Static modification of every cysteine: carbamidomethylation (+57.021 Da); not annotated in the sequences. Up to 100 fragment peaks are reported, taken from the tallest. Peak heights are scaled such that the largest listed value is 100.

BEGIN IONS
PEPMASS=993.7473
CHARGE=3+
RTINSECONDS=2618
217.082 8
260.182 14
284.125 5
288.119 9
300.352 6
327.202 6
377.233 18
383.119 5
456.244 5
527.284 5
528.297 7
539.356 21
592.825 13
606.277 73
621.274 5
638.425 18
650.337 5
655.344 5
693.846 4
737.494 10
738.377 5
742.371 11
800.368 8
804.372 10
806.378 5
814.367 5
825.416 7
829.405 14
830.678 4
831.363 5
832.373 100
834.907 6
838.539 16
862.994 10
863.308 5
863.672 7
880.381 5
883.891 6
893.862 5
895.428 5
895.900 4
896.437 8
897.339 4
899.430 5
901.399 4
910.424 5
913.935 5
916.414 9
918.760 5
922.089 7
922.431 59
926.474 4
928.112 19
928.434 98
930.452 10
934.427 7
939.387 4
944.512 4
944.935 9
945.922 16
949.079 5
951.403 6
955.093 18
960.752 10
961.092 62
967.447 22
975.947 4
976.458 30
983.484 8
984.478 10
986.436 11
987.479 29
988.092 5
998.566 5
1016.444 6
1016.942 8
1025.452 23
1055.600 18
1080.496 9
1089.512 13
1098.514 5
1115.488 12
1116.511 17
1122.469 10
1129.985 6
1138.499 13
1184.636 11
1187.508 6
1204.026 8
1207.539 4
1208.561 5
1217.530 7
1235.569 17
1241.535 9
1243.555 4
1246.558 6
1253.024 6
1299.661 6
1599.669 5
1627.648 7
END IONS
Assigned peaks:
260.182: b2
284.125: EPG internal
377.233: y3
528.297: y9^2
539.356: y4
592.825: y10^2
606.277: b5
621.274: b12-H3PO4^2
638.425: y5
650.337: y11^2
693.846: y12^2
737.494: y6
814.367: b7-H2O
832.373: b7
838.539: y7
883.891: y16-H3PO4^2
961.092: precursor-H3PO4^3
986.436: b9
998.566: y8
1025.452: y19-H3PO4^2
1055.600: y9
1115.488: b10
1138.499: y21-H3PO4^2
1184.636: y10
1241.535: b12-H3PO4
1253.024: b23-H3PO4^2
1299.661: y11
Interpretation: R[Label:13C(6)]PACDPEPGES[Phospho]GSS[Phospho]SDEGCTVVR[Label:13C(6)]PEK[Label:2H(4)]
Confidence: low
Other contenders: R[Label:13C(6)]PACDPEPGES[Phospho]GS[Phospho]SSDEGCTVVR[Label:13C(6)]PEK[Label:2H(4)] - very low; R[Label:13C(6)]PACDPEPGES[Phospho]GSSS[Phospho]DEGCTVVR[Label:13C(6)]PEK[Label:2H(4)] - very low
These differ only in where the modification sits.
Species: Homo sapiens

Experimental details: The origin of the sample is Homo sapiens. Sample conditions: strain: Jurkat (CD22BBz CAR clone) co-incubated with NALM6; material: cells; time: 15 min co-incubation; extract: phosphopeptides (TiO2 and Fe-NTA enrichment); fraction: high pH fraction 6. Protein digestion was performed with trypsin. Fragmentation by HCD; spectra measured on Q Exactive HF-X.